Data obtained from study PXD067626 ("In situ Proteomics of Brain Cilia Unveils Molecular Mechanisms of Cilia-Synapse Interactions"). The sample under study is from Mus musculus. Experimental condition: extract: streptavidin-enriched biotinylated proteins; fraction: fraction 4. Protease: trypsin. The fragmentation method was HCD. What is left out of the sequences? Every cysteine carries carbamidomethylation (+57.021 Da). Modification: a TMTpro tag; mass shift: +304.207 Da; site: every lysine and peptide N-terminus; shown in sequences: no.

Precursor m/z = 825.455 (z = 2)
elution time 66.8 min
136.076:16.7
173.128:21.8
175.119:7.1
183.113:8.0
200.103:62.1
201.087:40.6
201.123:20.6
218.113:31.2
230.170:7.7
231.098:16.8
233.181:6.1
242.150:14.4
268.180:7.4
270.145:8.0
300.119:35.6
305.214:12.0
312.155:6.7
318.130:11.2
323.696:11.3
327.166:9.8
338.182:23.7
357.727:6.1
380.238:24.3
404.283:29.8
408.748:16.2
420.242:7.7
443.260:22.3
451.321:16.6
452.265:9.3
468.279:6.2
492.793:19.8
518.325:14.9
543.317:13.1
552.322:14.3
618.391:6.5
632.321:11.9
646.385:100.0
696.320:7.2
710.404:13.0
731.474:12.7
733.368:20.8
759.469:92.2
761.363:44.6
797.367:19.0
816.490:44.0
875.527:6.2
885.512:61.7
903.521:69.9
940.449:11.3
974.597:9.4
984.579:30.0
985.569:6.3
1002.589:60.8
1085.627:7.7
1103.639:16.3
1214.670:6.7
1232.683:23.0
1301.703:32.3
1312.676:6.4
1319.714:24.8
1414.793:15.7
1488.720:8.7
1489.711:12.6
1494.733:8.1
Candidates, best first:
1. VNQIGSVTESLQA (low, 50%)
2. VNQIGSVTESIQA (low, 50%)
Leucine and isoleucine cannot be told apart here.
Precursor neutral mass: 1648.895 Da
Interpreted peaks for the leading candidate:
136.076:16.7 = unknown
173.128:21.8 = VT-CO internal
175.119:7.1 = unknown
183.113:8.0 = VT-H2O internal
200.103:62.1 = y2-H2O
201.087:40.6 = y2-NH3
201.123:20.6 = VT internal
218.113:31.2 = y2
230.170:7.7 = unknown
231.098:16.8 = TE internal
233.181:6.1 = unknown
242.150:14.4 = QI internal
268.180:7.4 = unknown
270.145:8.0 = unknown
300.119:35.6 = TES-H2O internal
305.214:12.0 = whole tag
312.155:6.7 = unknown
318.130:11.2 = TES internal
323.696:11.3 = unknown
327.166:9.8 = unknown
338.182:23.7 = unknown
357.727:6.1 = unknown
380.238:24.3 = unknown
404.283:29.8 = b1
408.748:16.2 = unknown
420.242:7.7 = unknown
443.260:22.3 = unknown
451.321:16.6 = unknown
452.265:9.3 = unknown
468.279:6.2 = unknown
492.793:19.8 = unknown
518.325:14.9 = b2
543.317:13.1 = unknown
552.322:14.3 = unknown
618.391:6.5 = a3
632.321:11.9 = unknown
646.385:100.0 = b3
696.320:7.2 = unknown
710.404:13.0 = unknown
731.474:12.7 = a4
733.368:20.8 = unknown
759.469:92.2 = b4
761.363:44.6 = unknown
797.367:19.0 = unknown
816.490:44.0 = b5
875.527:6.2 = a6
885.512:61.7 = b6-H2O
903.521:69.9 = b6
940.449:11.3 = unknown
974.597:9.4 = a7
984.579:30.0 = b7-H2O
985.569:6.3 = b7-NH3
1002.589:60.8 = b7
1085.627:7.7 = b8-H2O
1103.639:16.3 = b8
1214.670:6.7 = b9-H2O
1232.683:23.0 = b9
1301.703:32.3 = b10-H2O
1312.676:6.4 = unknown
1319.714:24.8 = b10
1414.793:15.7 = b11-H2O
1488.720:8.7 = unknown
1489.711:12.6 = unknown
1494.733:8.1 = unknown